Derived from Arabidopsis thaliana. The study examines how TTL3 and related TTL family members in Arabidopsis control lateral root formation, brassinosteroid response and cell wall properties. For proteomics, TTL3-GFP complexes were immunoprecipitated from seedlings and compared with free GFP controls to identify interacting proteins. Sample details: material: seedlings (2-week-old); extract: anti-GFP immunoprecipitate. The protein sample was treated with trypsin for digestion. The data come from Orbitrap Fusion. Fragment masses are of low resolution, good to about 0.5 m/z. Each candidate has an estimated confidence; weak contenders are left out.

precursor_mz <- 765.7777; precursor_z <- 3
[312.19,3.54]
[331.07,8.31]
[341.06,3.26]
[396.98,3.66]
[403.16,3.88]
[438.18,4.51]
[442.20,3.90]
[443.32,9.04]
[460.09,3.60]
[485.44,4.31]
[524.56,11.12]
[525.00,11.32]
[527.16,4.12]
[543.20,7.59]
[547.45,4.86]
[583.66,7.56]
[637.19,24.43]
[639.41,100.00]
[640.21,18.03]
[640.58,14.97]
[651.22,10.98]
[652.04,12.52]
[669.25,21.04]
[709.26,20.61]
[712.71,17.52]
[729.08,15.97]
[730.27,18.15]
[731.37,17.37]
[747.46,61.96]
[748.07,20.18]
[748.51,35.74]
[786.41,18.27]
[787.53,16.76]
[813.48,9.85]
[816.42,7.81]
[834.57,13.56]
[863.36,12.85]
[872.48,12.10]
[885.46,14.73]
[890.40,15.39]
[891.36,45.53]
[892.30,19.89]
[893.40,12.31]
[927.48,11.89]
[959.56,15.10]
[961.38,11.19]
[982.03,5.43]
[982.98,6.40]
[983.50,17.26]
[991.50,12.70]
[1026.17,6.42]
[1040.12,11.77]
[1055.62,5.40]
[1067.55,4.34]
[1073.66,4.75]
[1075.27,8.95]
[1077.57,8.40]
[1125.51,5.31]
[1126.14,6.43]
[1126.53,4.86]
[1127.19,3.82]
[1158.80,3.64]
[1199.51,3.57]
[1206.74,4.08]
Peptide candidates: {"NSKDLVEVPAAVLSSLEVILAK": "90%"}
PTMs: none
Chemical formula: C103H179N25O33
Error: +0.7 ppm
Explained intensity: 31%
Backbone bonds with an ion: 7 of 21
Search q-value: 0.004
Ion assignments:
[312.19,3.54] b3-H2O
[331.07,8.31] y3
[341.06,3.26] unknown
[396.98,3.66] unknown
[403.16,3.88] unknown
[438.18,4.51] unknown
[442.20,3.90] unknown
[443.32,9.04] b8²⁺
[460.09,3.60] unknown
[485.44,4.31] unknown
[524.56,11.12] unknown
[525.00,11.32] unknown
[527.16,4.12] unknown
[543.20,7.59] y5
[547.45,4.86] unknown
[583.66,7.56] unknown
[637.19,24.43] unknown
[639.41,100.00] b6-H2O
[640.21,18.03] b6-H2O M+1
[640.58,14.97] unknown
[651.22,10.98] unknown
[652.04,12.52] unknown
[669.25,21.04] b13²⁺
[709.26,20.61] unknown
[712.71,17.52] b14²⁺
[729.08,15.97] unknown
[730.27,18.15] unknown
[731.37,17.37] unknown
[747.46,61.96] unknown
[748.07,20.18] unknown
[748.51,35.74] unknown
[786.41,18.27] b7
[787.53,16.76] unknown
[813.48,9.85] unknown
[816.42,7.81] unknown
[834.57,13.56] unknown
[863.36,12.85] unknown
[872.48,12.10] y8
[885.46,14.73] b8
[890.40,15.39] unknown
[891.36,45.53] unknown
[892.30,19.89] unknown
[893.40,12.31] unknown
[927.48,11.89] unknown
[959.56,15.10] y9
[961.38,11.19] unknown
[982.03,5.43] unknown
[982.98,6.40] b19²⁺
[983.50,17.26] unknown
[991.50,12.70] unknown
[1026.17,6.42] unknown
[1040.12,11.77] unknown
[1055.62,5.40] y10-NH3
[1067.55,4.34] unknown
[1073.66,4.75] unknown
[1075.27,8.95] b21²⁺
[1077.57,8.40] unknown
[1125.51,5.31] unknown
[1126.14,6.43] unknown
[1126.53,4.86] unknown
[1127.19,3.82] unknown
[1158.80,3.64] unknown
[1199.51,3.57] unknown
[1206.74,4.08] unknown